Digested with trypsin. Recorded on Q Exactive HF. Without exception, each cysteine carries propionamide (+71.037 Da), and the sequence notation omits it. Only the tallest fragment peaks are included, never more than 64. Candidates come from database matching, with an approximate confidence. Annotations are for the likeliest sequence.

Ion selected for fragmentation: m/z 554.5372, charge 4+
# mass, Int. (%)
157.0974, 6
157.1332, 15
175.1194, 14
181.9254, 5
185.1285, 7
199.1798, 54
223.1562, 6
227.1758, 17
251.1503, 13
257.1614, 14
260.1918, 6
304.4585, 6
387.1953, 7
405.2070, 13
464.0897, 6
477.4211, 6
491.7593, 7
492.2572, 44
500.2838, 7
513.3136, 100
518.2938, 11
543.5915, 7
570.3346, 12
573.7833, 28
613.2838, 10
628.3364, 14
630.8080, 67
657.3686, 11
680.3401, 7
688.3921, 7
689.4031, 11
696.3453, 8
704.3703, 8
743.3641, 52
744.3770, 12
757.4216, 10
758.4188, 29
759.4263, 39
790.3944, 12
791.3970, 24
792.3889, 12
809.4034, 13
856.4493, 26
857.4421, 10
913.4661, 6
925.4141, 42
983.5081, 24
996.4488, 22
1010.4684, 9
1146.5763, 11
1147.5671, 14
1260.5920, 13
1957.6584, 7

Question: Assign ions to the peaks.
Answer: 175.1194 is y1; 513.3136 is y4; 257.1614 is y4(2+); 628.3364 is y5; 743.3641 is y6; 856.4493 is y7; 251.1503 is b2; 983.5081 is b9; 492.2572 is b9(2+); 1146.5763 is b10; 573.7833 is b10(2+); 1260.5920 is b11; 630.8080 is b11(2+); 680.3401 is b12(2+); 223.1562 is a2; 157.0974 is int. GV

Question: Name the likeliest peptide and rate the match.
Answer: LHGVRDYAAYNVLDDPQLR
Posterior probability: 99%